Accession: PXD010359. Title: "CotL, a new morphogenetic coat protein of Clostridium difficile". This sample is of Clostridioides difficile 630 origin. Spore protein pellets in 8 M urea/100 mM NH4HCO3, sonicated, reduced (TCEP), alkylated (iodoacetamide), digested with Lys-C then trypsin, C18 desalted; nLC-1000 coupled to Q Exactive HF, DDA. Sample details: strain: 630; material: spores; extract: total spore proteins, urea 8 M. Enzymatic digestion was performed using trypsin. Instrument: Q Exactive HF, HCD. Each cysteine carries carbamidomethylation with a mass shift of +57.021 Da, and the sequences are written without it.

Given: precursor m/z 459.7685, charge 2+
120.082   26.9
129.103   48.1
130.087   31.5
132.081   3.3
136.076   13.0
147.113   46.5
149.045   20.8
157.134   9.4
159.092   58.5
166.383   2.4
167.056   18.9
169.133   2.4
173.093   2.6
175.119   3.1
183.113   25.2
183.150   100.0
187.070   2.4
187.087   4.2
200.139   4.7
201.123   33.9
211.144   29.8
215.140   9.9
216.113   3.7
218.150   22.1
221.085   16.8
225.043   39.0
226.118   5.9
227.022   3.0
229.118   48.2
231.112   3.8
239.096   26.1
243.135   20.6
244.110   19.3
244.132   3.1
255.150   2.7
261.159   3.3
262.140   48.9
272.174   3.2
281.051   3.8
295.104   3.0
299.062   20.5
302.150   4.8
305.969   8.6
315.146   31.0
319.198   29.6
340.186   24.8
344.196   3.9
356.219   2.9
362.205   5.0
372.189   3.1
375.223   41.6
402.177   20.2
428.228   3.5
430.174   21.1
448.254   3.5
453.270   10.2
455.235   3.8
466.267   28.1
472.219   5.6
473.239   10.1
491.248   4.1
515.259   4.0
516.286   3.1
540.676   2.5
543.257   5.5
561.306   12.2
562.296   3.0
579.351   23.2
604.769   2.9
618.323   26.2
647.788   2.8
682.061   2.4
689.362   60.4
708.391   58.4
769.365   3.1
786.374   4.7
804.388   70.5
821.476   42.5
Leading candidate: PLEIFTAK
Confidence in the match: 0.99
Modifications: none
Formula: C44H71N9O12
Theoretical neutral mass: 917.5222 Da
Precursor error: +0.2 ppm
Intensity explained: 42%
Protein match: Stage V sporulation protein T (spoVT, Q180Z9)
Taxon: Clostridioides difficile
Termini: one end was not made by the enzyme
What each peak is: 147.113 is y1 +K; 218.150 is y2 +A; 319.198 is y3 +T; 466.267 is y4 +F; 579.351 is y5 +I; 708.391 is y6 +E; 821.476 is y7 +L; 211.144 is b2 +PL; 340.186 is b3 +E; 453.270 is b4 +I; 129.103 is y1-H2O; 130.087 is y1-NH3; 200.139 is y2-H2O; 201.123 is y2-NH3; 448.254 is y4-H2O; 183.150 is a2; 344.196 is IFT-H2O internal; 356.219 is LEI internal; 362.205 is IFT internal; 491.248 is EIFT internal; 120.082 is imm. F